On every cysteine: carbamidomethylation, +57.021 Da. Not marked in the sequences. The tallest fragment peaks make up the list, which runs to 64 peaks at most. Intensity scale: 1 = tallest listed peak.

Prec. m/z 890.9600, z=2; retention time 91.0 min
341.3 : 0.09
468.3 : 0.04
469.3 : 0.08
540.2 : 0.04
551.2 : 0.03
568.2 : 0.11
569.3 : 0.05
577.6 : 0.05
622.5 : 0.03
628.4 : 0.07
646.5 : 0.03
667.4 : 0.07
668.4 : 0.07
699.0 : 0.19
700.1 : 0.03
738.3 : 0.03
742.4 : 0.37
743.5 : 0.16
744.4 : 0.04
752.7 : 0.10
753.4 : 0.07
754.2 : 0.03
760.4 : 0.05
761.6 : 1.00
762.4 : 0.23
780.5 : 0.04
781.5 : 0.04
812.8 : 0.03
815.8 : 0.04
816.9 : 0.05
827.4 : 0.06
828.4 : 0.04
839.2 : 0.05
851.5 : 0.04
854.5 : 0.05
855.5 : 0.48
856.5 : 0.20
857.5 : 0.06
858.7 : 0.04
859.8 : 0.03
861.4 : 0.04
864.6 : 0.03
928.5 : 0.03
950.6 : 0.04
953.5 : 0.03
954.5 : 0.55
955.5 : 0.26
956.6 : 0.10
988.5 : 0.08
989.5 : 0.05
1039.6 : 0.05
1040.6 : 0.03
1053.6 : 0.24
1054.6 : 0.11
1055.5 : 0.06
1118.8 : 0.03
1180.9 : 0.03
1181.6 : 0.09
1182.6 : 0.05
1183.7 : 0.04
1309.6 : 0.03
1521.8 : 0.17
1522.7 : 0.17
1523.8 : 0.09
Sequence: MQPDQQVVINCAIVR[Label:13C(6)15N(4)] [0.99]
Modifications: a heavy SILAC label on R15; Formula: C68[13C]6H127N19[15N]4O23S2; Matched intensity: 62%; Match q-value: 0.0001; Organism: Homo sapiens
Fragment annotation: 468.3 [y4], 628.4 [y5], 742.4 [y6], 743.5 [y6 M+1], 761.6 [y13²⁺], 827.4 [b7], 828.4 [b7 M+1], 855.5 [y7], 856.5 [y7 M+1], 954.5 [y8], 955.5 [y8 M+1], 1039.6 [b9], 1040.6 [b9 M+1], 1053.6 [y9], 1054.6 [y9 M+1], 1181.6 [y10], 1182.6 [y10 M+1], 1521.8 [y13], 1522.7 [y13 M+1]

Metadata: Sample species: Homo sapiens. Recorded for this sample: strain: RPE-1; material: cell lysate; extract: GFP nanotrap immunoprecipitation; silac channels: GFP (light), GFP-SNX3 (medium), GFP-SNX12 (heavy). The peptides come from proteins digested with trypsin. Spectra from LTQ Orbitrap Velos, fragmentation method CID. The fragment scans are low resolution (about ±0.5 m/z).